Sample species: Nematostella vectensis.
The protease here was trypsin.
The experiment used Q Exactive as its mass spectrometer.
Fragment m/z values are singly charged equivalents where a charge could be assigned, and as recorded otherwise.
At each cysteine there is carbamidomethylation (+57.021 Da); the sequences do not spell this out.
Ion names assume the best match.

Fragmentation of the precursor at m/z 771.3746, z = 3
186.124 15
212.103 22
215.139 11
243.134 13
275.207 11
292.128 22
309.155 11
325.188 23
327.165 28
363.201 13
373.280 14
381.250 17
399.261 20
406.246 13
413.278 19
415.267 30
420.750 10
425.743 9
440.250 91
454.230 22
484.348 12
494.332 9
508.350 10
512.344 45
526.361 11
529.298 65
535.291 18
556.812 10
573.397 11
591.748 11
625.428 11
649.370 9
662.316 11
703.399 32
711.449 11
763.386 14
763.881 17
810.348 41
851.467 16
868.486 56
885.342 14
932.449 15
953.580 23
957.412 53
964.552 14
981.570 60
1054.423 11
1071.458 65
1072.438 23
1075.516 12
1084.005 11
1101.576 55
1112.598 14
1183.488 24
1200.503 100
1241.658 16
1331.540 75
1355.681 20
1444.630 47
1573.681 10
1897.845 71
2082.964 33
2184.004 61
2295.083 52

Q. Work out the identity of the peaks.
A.
275.21 y2+
406.25 y3+
535.29 y4+
810.35 y6+
957.41 y7+
1071.46 y8+
1200.50 y9+
1331.54 y10+
1444.63 y11+
1573.68 y12+
1897.85 y15+
2082.96 y17+
2184.00 y18+
415.27 b4+
868.49 b8+
981.57 b9+
1112.60 b10+
556.81 b10++
1241.66 b11+
1355.68 b12+
1054.42 y8-NH3+
1183.49 y9-NH3+
591.75 y9-H2O++
1084.01 y18-NH3++
851.47 b8-NH3+
425.74 b8-H2O++
964.55 b9-NH3+
953.58 a9+
186.12 internal GK
212.10 internal PN
215.14 internal IE-CO
243.13 internal IE
325.19 internal PNI
454.23 internal PNIE

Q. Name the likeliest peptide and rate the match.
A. KTGKPNIELMENFCDEMKK
Probability correct: 0.99
Other candidates: none found

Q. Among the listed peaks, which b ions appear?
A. b4, b8, b9, b10, b11 and b12.

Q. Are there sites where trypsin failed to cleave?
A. Count: 2. Location: after K1 and K18.

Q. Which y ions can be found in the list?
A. y2, y3, y4, y6, y7, y8, y9, y10, y11, y12, y15, y17 and y18.